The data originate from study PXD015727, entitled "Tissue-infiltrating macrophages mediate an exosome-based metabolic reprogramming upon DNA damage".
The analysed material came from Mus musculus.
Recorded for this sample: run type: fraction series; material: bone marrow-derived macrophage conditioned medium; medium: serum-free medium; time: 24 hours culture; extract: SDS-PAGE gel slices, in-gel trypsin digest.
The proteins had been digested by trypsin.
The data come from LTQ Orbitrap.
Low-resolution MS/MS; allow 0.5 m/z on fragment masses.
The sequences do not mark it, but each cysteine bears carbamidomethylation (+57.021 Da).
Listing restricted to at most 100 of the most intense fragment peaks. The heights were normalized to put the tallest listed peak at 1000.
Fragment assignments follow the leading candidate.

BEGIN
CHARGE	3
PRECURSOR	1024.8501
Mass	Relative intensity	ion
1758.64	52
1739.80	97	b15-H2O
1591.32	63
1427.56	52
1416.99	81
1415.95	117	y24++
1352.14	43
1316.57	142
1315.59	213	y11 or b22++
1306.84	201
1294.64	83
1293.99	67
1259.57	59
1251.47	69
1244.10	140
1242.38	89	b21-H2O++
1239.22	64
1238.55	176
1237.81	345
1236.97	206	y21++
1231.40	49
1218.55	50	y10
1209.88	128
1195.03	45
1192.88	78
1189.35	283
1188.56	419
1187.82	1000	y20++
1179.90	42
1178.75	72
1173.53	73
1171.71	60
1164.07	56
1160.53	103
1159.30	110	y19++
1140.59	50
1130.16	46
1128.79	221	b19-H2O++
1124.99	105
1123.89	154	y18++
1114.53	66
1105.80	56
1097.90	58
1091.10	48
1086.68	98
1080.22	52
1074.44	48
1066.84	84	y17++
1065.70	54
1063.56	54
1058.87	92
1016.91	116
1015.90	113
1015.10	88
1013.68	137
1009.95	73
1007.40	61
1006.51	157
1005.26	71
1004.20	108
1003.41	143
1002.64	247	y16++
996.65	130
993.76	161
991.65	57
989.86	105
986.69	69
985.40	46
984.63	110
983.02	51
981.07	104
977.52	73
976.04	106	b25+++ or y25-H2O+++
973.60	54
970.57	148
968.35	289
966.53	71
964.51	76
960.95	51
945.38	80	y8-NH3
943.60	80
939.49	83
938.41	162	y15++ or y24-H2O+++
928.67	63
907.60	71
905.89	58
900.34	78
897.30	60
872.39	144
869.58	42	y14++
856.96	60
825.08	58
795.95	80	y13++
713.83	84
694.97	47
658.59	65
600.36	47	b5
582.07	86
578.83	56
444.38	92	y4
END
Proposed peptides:
* ELDELVGAIEEHFFQPQKYNLQPKAE (very strong, 99%)
Formula: C140H210N34O44
Calculated monoisotopic mass: 3071.5240 Da
Error: +1.4 ppm
Bond coverage: 11 of 25
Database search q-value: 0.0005
Species: Mus musculus